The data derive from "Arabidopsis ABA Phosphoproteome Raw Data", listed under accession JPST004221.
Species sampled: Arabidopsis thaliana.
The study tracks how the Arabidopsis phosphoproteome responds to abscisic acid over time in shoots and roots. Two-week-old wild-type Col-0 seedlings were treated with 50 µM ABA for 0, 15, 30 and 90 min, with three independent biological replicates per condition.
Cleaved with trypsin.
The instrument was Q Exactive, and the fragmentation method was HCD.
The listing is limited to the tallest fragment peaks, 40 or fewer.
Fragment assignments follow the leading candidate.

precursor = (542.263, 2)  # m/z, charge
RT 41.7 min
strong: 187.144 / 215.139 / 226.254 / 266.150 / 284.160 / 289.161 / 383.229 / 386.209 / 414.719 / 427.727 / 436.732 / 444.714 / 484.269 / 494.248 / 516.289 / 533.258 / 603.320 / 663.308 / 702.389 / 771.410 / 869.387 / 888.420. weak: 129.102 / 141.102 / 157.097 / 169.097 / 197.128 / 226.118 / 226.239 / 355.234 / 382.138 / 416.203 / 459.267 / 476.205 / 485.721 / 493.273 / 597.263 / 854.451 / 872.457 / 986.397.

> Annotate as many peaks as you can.
187.144,a2
197.128,b2-H2O
215.139,b2
284.160,b3-H3PO4
289.161,y3
382.138,b3
383.229,b4-H3PO4
386.209,y9-H3PO4++
436.732,y10-H3PO4++
459.267,y5
485.721,y10++
493.273,p-H3PO4++
516.289,y6
533.258,p-H2O++
603.320,y7
702.389,y8
771.410,y9-H3PO4
869.387,y9
872.457,y10-H3PO4

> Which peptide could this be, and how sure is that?
LTS(ph)VSGGIGGR
Probability correct: 99%
Not ruled out: n/a

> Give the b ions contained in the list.
b2 and b3.

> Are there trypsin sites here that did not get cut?
The peptide contains none.

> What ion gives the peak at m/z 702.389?
m/z 702.389 is labelled y8, which refers to the last 8 residues (VSGGIGGR), charge 1+.

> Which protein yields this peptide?
Respiratory burst oxidase homolog protein C (RBOHC, O81210), residues 113 to 123; it is shared, with other genes numbering 1.